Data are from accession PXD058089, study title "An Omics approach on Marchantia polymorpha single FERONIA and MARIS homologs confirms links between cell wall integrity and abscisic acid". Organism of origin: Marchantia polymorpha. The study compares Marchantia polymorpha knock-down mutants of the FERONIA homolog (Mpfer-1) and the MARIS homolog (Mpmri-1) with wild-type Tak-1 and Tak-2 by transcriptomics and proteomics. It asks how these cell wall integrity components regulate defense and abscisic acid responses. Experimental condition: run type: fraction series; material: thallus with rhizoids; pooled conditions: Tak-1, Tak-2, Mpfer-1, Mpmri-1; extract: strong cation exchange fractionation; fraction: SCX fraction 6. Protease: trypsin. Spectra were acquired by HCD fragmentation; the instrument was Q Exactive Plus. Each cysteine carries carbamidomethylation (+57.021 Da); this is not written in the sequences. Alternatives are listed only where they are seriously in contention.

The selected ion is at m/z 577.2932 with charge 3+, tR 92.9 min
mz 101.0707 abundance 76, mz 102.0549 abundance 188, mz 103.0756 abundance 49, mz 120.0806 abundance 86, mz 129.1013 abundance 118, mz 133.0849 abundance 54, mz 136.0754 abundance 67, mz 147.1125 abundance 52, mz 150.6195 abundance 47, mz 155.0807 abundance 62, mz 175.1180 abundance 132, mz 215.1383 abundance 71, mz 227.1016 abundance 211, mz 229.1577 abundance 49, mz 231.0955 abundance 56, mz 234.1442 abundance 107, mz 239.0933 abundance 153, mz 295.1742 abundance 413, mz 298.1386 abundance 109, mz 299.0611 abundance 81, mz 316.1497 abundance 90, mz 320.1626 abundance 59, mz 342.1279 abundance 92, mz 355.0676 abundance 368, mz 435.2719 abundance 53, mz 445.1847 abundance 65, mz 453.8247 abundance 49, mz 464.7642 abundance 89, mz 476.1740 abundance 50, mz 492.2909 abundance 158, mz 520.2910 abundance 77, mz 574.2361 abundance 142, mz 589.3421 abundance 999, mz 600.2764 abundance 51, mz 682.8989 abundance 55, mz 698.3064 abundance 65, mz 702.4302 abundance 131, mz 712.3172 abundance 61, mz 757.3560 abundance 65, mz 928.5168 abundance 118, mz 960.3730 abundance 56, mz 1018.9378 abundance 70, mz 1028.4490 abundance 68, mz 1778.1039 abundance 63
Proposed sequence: DSLEEIDPELPGFLR 99%
PTMs: none | Formula: C77H120N18O27 | Precursor mass error: +0.4 ppm | Explained intensity: 61% | Stretches of unproven order: D1-L3, I6-D7, P8-E9, F13-L14
Assignments:
- 589.3421: y5
- 295.1742: y5^2
- 227.1016: int. PE
- 102.0549: imm E
- 492.2909: y4
- 574.2361: b5
- 175.1180: y1
- 702.4302: y6
- 928.5168: y8
- 298.1386: b3-18
- 342.1279: int. DPE
- 316.1497: b3
- 464.7642: y8^2
- 120.0806: imm F
- 1028.4490: b9
- 445.1847: b4
- 155.0807: int. PG
- 435.2719: y3